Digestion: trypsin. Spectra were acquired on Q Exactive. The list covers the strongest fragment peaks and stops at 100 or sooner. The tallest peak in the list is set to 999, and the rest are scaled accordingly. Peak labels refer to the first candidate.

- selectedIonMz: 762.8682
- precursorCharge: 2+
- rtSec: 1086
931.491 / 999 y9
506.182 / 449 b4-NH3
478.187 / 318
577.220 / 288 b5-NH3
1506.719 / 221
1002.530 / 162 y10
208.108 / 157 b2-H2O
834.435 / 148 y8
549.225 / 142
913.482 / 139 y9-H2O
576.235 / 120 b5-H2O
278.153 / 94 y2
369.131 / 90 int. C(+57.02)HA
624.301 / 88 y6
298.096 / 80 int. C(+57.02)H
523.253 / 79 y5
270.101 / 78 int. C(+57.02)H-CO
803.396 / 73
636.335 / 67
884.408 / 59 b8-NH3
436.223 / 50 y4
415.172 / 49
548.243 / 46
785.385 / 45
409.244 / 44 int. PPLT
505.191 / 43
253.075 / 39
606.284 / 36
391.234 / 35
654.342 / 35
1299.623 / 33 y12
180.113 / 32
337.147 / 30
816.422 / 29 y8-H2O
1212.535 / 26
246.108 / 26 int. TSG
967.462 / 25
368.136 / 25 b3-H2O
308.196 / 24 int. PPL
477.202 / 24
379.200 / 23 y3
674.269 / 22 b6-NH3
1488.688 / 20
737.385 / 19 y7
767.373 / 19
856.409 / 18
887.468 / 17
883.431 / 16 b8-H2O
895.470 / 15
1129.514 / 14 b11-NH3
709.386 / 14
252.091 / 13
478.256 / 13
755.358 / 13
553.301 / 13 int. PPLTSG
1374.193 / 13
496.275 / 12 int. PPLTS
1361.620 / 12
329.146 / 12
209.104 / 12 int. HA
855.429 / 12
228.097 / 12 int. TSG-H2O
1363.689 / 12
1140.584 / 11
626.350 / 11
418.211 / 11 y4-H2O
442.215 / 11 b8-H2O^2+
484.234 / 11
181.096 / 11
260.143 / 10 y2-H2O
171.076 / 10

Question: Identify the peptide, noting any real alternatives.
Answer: QPC(+57.02)HAPPLTSGTMK
Reliability: 99%

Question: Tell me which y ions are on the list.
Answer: y2, y3, y4, y5, y6, y7, y8, y9, y10 and y12.